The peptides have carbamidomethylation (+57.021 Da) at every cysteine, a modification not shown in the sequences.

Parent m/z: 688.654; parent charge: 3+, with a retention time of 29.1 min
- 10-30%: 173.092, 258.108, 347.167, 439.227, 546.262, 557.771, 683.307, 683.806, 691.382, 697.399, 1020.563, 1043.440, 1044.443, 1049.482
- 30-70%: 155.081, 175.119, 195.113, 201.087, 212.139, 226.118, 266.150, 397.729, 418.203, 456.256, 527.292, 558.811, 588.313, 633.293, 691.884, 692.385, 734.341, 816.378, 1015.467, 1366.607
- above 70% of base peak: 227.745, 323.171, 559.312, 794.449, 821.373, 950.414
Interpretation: AEGAALSN(deam)ATGAVESTSQAGDR
Reliability: 85%
Not ruled out: none close
Chemical formula: C81H134N26O37
Calculated monoisotopic mass: 2062.9403 Da
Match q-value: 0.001
Order not shown by the fragments: A1-E2, A4-A12, G20-D21
Fragment assignments: y1 175.12, y3 347.17, y4 418.20, y5 546.26, y6 633.29, y7 734.34, y8 821.37, y9 950.41, y10 1049.48, b2 201.09, b3 258.11, b12 1015.47, a2 173.09

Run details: The peptides come from proteins digested with trypsin. How were the ions fragmented? By HCD.